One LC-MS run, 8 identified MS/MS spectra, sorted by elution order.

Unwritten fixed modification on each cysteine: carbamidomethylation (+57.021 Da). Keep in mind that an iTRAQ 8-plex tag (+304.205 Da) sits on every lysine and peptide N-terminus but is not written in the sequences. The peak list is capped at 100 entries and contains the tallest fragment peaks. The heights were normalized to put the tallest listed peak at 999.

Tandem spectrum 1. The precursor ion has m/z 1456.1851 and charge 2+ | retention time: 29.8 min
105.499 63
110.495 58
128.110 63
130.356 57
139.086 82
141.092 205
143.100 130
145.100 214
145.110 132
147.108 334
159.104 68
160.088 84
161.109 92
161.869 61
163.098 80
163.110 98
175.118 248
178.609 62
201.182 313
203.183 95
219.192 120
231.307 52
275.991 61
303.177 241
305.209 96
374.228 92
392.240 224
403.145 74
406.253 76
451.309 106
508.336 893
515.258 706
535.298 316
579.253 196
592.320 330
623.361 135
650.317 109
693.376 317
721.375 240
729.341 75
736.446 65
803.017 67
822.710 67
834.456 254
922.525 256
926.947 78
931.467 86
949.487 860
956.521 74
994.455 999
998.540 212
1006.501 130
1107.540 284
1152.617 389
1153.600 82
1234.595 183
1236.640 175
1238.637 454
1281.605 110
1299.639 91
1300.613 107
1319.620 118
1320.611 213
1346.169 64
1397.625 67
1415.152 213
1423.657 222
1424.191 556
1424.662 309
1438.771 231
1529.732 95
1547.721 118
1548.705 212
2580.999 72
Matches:
1. SAETGEDIPDIDGEDLRVDM[+15.9949]EAGR picked at isotope +1, probability 90%
Elemental formula: C111[13C]7H192N33[15N]O49S
Theoretical neutral mass: 2909.3503 Da
Marked peaks: y1 = 175.118 | y3 = 303.177 | y5 = 579.253 | b1 = 392.240 | b3 = 592.320 | b4 = 693.376 | b7 = 994.455 | b8 = 1107.540 | b10 = 1319.620 | b12 = 1547.721 | y5-CH4SO = 515.258 | b12-H2O = 1529.732 | internal TGED = 403.145 | cleaved tag = 305.209

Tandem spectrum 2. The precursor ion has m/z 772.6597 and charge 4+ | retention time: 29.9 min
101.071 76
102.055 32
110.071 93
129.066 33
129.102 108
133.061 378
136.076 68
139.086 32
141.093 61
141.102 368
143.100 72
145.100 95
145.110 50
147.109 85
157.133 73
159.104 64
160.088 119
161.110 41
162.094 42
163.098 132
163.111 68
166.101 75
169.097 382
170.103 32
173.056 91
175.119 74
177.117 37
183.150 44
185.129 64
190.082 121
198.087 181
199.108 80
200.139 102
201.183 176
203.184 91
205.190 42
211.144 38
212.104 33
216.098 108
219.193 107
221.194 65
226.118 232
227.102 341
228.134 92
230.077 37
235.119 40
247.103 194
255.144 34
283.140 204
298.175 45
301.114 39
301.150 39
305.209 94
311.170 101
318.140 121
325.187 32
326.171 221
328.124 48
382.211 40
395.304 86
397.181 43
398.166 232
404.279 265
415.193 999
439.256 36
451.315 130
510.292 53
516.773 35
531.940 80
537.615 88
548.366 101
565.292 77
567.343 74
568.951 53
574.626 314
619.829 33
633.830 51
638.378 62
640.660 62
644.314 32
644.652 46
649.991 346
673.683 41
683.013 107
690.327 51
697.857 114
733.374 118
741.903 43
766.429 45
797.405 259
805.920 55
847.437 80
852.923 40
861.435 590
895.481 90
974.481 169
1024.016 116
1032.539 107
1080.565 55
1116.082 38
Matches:
1. VYAGAEHPHQAQQPEVLAINTIPAGGN picked at isotope +1, probability 90%
2. VYAGAEHPHQAQQPEVLAIN[+0.9840]TIPAGGN, probability 10%
Elemental formula: C129[13C]7H212N39[15N]O42
Theoretical neutral mass: 3085.5888 Da
Marked peaks for the first candidate: y1 = 133.061 | y2 = 190.082 | y3 = 247.103 | y4 = 318.140 | y5 = 415.193 | b1 = 404.279 | b2 = 567.343 | b3 = 638.378 | b6 = 895.481 | b7 = 1032.539 | b7++ = 516.773 | b9++ = 633.830 | b10++ = 697.857 | b11++ = 733.374 | b12++ = 797.405 | b12+++ = 531.940 | b13++ = 861.435 | b13+++ = 574.626 | b15++ = 974.481 | b15+++ = 649.991 | b16++ = 1024.016 | b16+++ = 683.013 | b17++ = 1080.565 | b18++ = 1116.082 | y2-NH3 = 173.056 | y3-NH3 = 230.077 | y4-NH3 = 301.114 | y5-NH3 = 398.166 | b13-NH3++ = 852.923 | internal AG = 129.066 | internal PA-CO = 141.102 | internal LA-CO = 157.133 | internal PA = 169.097 | internal IP-CO = 183.150 | internal LA = 185.129 | internal NT-H2O = 198.087 | internal PE-CO = 199.108 | internal IN-CO = 200.139 | internal IP = 211.144 | internal NT = 216.098 | internal QP = 226.118 | internal PE = 227.102 | internal IN = 228.134 | internal HP = 235.119 | internal PAGG = 283.140 | internal PEV = 326.171 | internal PEVL = 439.256 | internal PEVLA = 510.292 | internal PHQAQQ = 690.327 | immonium Q = 101.071 | immonium E = 102.055 | immonium H = 110.071 | immonium Y = 136.076 | cleaved tag = 305.209 | internal PA 13C = 170.103

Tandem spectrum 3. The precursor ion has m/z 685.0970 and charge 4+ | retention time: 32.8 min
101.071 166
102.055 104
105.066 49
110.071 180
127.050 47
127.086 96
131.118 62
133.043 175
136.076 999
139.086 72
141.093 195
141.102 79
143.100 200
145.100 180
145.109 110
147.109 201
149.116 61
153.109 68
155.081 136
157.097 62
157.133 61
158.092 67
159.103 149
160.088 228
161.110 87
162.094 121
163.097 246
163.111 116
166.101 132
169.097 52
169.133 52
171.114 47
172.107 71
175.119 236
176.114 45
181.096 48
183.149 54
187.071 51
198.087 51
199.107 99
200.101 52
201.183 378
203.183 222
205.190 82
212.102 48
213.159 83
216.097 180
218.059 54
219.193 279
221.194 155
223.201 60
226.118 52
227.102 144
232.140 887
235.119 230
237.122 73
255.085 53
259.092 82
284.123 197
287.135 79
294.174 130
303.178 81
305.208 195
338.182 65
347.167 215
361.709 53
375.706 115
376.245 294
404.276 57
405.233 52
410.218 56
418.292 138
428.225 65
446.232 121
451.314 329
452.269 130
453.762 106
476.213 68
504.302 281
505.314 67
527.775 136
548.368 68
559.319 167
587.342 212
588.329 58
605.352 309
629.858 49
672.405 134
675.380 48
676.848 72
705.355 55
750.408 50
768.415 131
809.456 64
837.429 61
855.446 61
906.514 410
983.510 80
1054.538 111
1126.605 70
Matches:
1. AQTYSQALCGPEGYPHLIVDGR picked at isotope +1, probability 99%
Elemental formula: C113[13C]7H186N33[15N]O37S
Theoretical neutral mass: 2735.3644 Da
Marked peaks: y1 = 175.119 | y2 = 232.140 | y3 = 347.167 | y4 = 446.232 | y5 = 559.319 | y6 = 672.405 | y7 = 809.456 | y7++ = 405.233 | y8 = 906.514 | y8++ = 453.762 | y10 = 1126.605 | y12++ = 676.848 | y13++ = 705.355 | b1 = 376.245 | b2 = 504.302 | b3 = 605.352 | b4 = 768.415 | b5 = 855.446 | b6 = 983.510 | b7 = 1054.538 | y1-NH3 = 158.092 | y4-H2O = 428.225 | b3-H2O = 587.342 | b3-NH3 = 588.329 | b4-H2O = 750.408 | b5-H2O = 837.429 | internal GP-CO = 127.086 | internal GP = 155.081 | internal QA-CO = 172.107 | internal EG = 187.071 | internal SQ-H2O = 198.087 | internal PE-CO = 199.107 | internal QA = 200.101 | internal IV = 213.159 | internal SQ = 216.097 | internal CG = 218.059 | internal PE = 227.102 | internal PH = 235.119 | internal GPE = 284.123 | internal SQA = 287.135 | internal PHLIVD = 675.380 | immonium Q = 101.071 | immonium E = 102.055 | immonium H = 110.071 | immonium C(cam) = 133.043 | immonium Y = 136.076

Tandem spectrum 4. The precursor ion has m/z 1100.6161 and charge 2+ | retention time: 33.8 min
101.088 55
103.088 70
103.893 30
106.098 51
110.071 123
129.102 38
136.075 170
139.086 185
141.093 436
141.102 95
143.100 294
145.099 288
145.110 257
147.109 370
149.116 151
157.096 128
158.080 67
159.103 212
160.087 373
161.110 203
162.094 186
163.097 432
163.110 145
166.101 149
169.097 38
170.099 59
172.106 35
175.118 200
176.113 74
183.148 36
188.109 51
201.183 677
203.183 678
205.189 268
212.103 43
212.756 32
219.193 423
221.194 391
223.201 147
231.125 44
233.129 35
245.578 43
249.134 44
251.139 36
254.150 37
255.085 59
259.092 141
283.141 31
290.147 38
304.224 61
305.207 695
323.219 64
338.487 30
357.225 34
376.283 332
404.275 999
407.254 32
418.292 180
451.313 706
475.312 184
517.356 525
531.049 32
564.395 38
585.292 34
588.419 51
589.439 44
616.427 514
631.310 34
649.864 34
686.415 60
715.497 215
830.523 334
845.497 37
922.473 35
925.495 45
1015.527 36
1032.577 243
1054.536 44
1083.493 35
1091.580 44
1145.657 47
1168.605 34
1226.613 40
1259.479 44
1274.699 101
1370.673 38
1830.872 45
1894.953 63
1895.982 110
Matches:
1. VLVVDSDLEGSCGLK picked at isotope +1, probability 99%
Elemental formula: C81[13C]14H163N23[15N]2O31S
Theoretical neutral mass: 2198.2078 Da
Marked peaks: y1 = 451.313 | y2 = 564.395 | y6 = 925.495 | y7 = 1054.536 | b1 = 404.275 | b2 = 517.356 | b3 = 616.427 | b4 = 715.497 | b5 = 830.523 | b7 = 1032.577 | b8 = 1145.657 | b9 = 1274.699 | a1 = 376.283 | p-NH3++ = 1091.580 | cleaved tag = 305.207

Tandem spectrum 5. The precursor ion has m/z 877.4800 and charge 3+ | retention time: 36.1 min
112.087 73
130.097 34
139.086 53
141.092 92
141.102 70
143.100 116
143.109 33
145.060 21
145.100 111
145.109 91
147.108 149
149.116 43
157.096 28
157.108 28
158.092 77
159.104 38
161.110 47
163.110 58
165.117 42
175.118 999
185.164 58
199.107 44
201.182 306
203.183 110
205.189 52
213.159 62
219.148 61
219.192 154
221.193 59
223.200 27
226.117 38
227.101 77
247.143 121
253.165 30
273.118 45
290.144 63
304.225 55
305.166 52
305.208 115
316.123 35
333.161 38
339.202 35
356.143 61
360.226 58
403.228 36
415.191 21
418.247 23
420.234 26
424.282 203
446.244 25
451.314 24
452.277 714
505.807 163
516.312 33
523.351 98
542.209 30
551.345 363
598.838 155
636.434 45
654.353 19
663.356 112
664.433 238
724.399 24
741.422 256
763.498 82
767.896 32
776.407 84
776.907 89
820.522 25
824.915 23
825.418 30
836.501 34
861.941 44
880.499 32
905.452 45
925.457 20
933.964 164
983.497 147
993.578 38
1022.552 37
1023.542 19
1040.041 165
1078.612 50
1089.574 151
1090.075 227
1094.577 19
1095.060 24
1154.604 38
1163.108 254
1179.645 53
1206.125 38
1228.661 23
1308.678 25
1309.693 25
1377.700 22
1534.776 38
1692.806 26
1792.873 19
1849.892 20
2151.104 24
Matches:
1. FVLVGSGNPEEGELRPQLLDR picked at isotope +1, probability 99%
Elemental formula: C109[13C]7H189N32[15N]O36
Theoretical neutral mass: 2628.4178 Da
Marked peaks: y1 = 175.118 | y2 = 290.144 | y3 = 403.228 | y4 = 516.312 | y6 = 741.422 | y8++ = 505.807 | y10++ = 598.838 | y11++ = 663.356 | y13++ = 776.407 | y15++ = 861.941 | y16++ = 905.452 | y17++ = 933.964 | y18++ = 983.497 | y19++ = 1040.041 | y20++ = 1089.574 | b1 = 452.277 | b2 = 551.345 | b3 = 664.433 | b4 = 763.498 | b5 = 820.522 | b8 = 1078.612 | y1-H2O = 157.108 | y1-NH3 = 158.092 | y2-NH3 = 273.118 | y6-NH3 = 724.399 | y7-NH3 = 880.499 | y8-NH3 = 993.578 | y10-NH3 = 1179.645 | y11-NH3 = 1308.678 | y11-H2O++ = 654.353 | y13-NH3 = 1534.776 | y13-NH3++ = 767.896 | y14-NH3++ = 824.915 | y16-NH3 = 1792.873 | y17-NH3 = 1849.892 | y17-NH3++ = 925.457 | a1 = 424.282 | a2 = 523.351 | a3 = 636.434 | internal GS = 145.060 | internal VG = 157.096 | internal VL-CO = 185.164 | internal PE-CO = 199.107 | internal VL = 213.159 | internal PQ = 226.117 | internal PE = 227.101 | internal GSGN = 316.123 | internal PQL = 339.202 | internal PEE = 356.143 | internal PEEGE = 542.209 | immonium R-NH3 = 112.087 | cleaved tag = 305.208 | y13++ 13C = 776.907 | y14-NH3++ 13C = 825.418 | y20++ 13C = 1090.075 | y11-NH3 13C = 1309.693

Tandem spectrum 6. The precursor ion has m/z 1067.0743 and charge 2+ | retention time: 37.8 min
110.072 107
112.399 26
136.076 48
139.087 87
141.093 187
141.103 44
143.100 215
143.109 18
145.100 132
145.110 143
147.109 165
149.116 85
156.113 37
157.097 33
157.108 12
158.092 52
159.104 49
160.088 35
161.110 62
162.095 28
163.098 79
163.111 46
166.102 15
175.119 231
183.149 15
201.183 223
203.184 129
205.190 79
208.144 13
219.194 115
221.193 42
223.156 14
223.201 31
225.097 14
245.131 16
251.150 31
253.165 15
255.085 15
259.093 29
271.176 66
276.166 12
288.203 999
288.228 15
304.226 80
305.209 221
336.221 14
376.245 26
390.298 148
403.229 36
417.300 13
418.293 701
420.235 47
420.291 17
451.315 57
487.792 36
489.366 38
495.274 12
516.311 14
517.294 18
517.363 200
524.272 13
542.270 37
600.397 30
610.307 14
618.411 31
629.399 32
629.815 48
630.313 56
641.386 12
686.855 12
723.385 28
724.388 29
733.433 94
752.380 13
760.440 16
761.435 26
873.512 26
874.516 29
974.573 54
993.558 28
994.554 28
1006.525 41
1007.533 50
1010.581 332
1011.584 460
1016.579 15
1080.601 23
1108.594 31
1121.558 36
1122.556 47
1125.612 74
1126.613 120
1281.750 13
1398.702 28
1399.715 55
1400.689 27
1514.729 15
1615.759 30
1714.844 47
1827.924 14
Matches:
1. IVTDGTDN[+0.9840]HLMLLDLR picked at isotope +2, probability 90%
Elemental formula: C85[13C]7H155N24[15N]O30S
Theoretical neutral mass: 2130.1298 Da
Marked peaks: y1 = 175.119 | y2 = 288.203 | y3 = 403.229 | y4 = 516.311 | y5 = 629.399 | y6 = 760.440 | y7 = 873.512 | y8 = 1010.581 | y9 = 1125.612 | y12 = 1398.702 | b1 = 418.293 | b2 = 517.363 | b3 = 618.411 | b4 = 733.433 | b7 = 1006.525 | b8 = 1121.558 | b9++ = 629.815 | y1-H2O = 157.108 | y1-NH3 = 158.092 | y2-NH3 = 271.176 | y8-NH3 = 993.558 | y9-NH3 = 1108.594 | b3-H2O = 600.397 | a1 = 390.298 | a2 = 489.366 | internal HL-CO = 223.156 | internal LM = 245.131 | internal HL = 251.150 | internal HLML = 495.274 | immonium H = 110.072 | b9++ 13C = 630.313 | y7 13C = 874.516 | y8-NH3 13C = 994.554 | b7 13C = 1007.533 | y8 13C = 1011.584 | b8 13C = 1122.556 | y9 13C = 1126.613 | y12 13C = 1399.715

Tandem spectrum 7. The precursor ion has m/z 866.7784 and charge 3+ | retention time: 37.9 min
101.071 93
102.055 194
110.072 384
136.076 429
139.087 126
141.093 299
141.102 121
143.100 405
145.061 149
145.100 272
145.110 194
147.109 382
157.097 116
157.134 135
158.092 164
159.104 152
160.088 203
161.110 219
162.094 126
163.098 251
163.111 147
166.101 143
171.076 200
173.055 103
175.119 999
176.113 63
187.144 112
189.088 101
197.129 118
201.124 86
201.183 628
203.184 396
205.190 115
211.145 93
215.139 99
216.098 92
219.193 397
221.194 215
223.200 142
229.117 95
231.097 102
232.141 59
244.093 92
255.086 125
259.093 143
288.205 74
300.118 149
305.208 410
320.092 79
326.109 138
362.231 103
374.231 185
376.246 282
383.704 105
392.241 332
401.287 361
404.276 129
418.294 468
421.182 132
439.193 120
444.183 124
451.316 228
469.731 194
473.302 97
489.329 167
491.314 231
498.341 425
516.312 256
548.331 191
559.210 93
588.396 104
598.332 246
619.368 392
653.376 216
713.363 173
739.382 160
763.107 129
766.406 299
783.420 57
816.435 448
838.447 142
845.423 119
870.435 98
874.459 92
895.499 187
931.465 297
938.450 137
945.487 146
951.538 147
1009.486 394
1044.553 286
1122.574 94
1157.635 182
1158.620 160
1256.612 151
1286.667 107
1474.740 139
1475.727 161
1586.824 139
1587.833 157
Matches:
1. SVGAM[+15.9949]N[+0.9840]GAISTEILDYHDLLR picked at isotope +2, probability 90%
Elemental formula: C105[13C]7H182N29[15N]O38S
Theoretical neutral mass: 2595.3157 Da
Marked peaks: y1 = 175.119 | y2 = 288.205 | y3 = 401.287 | y4 = 516.312 | y5 = 653.376 | y6 = 816.435 | y7 = 931.465 | y8 = 1044.553 | y9 = 1157.635 | y10 = 1286.667 | y12 = 1474.740 | y13 = 1587.833 | b1 = 392.241 | b2 = 491.314 | b3 = 548.331 | b4 = 619.368 | b5 = 766.406 | b7 = 938.450 | b8 = 1009.486 | b9 = 1122.574 | y1-NH3 = 158.092 | b2-H2O = 473.302 | b7-CH4SO = 874.459 | b8-CH4SO = 945.487 | internal N[+0.9840]GA = 244.093 | internal M[+15.9949]N[+0.9840]G = 320.092 | immonium E = 102.055 | immonium H = 110.072 | immonium Y = 136.076

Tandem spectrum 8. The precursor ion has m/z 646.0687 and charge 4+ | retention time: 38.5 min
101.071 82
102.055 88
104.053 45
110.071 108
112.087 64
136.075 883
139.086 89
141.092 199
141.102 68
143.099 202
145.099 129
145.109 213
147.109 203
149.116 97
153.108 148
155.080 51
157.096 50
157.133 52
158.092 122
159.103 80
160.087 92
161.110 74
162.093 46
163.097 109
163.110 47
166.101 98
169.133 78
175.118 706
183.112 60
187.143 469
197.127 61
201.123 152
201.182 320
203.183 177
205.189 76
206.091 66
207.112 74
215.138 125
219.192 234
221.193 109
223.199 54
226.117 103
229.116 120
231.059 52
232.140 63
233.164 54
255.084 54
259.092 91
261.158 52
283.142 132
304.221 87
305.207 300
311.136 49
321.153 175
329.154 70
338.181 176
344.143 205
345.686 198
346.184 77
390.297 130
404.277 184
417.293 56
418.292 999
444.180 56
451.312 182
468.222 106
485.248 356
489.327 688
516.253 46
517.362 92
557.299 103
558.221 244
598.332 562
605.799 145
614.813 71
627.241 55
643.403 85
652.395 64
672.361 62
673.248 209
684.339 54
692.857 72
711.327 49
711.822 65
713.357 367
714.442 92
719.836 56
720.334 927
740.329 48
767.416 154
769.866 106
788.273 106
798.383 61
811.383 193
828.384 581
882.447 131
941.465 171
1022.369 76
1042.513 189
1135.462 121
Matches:
1. LAYDDGRDNDVTIDDLFYR picked at isotope +1, probability 99%
Elemental formula: C106[13C]7H170N29[15N]O39
Theoretical neutral mass: 2579.2447 Da
Marked peaks: y1 = 175.118 | y2 = 338.181 | y3 = 485.248 | y4 = 598.332 | y5 = 713.357 | y6 = 828.384 | y7 = 941.465 | y8 = 1042.513 | b1 = 418.292 | b2 = 489.327 | b3 = 652.395 | b4 = 767.416 | b5 = 882.447 | b8++ = 605.799 | b10++ = 720.334 | b11++ = 769.866 | y1-NH3 = 158.092 | y2-NH3 = 321.153 | y3-NH3 = 468.222 | b10-H2O++ = 711.327 | b10-NH3++ = 711.822 | b12-H2O++ = 811.383 | a1 = 390.297 | internal VT-H2O = 183.112 | internal TI-CO = 187.143 | internal TI-H2O = 197.127 | internal VT = 201.123 | internal TI = 215.138 | internal ID = 229.116 | internal DD = 231.059 | internal LF-CO = 233.164 | internal LF = 261.158 | internal FY-CO = 283.142 | internal FY = 311.136 | internal DGR = 329.154 | internal IDD = 344.143 | internal DDGR = 444.180 | immonium R-NH3 = 112.087 | immonium Y = 136.075

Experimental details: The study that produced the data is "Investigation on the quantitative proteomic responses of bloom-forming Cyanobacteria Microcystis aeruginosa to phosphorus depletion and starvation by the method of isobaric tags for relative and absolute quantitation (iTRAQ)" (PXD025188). The sample was prepared from Microcystis aeruginosa. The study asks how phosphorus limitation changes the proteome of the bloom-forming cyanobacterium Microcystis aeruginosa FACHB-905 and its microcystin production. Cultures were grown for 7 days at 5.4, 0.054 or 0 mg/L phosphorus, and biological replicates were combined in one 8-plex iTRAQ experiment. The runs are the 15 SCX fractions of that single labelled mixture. Experimental condition: strain: FACHB-905; material: cells; medium: BG-11 with varied phosphorus; time: 7 days; mixed conditions: phosphorus 5.4 mg/L (2 replicates), 0.054 mg/L (3 replicates), 0 mg/L (3 replicates); fraction: SCX fraction 9. Cleaved with trypsin. Acquisition details: instrument Q Exactive HF, fragmentation HCD.